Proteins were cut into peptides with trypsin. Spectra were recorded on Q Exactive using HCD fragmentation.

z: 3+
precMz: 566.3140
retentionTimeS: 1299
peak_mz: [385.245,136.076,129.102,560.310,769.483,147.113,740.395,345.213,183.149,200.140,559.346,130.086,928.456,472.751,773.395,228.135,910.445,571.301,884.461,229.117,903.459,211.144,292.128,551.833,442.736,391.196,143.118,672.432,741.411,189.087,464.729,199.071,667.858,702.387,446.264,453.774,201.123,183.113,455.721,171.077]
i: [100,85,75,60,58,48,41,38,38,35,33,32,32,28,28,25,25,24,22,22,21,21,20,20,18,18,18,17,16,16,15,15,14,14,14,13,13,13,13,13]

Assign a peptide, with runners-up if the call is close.
ESSYKPVHPILTPTK, probability 99%

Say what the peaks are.
385.245 → y7^2
136.076 → immonium Y
129.102 → y1-H2O
560.310 → parent-H2O^3
769.483 → y7
147.113 → y1
345.213 → y3
183.149 → int(PI-CO)
559.346 → y5
130.086 → y1-NH3
928.456 → b8
910.445 → b8-H2O
211.144 → int(PI)
551.833 → y10^2
672.432 → y6
189.087 → a2
464.729 → b8^2
199.071 → b2-H2O
667.858 → b12-H2O^2
446.264 → y4
453.774 → y8^2
455.721 → b8-H2O^2

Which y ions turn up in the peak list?
y1, y3, y4, y5, y6, y7, y8 and y10.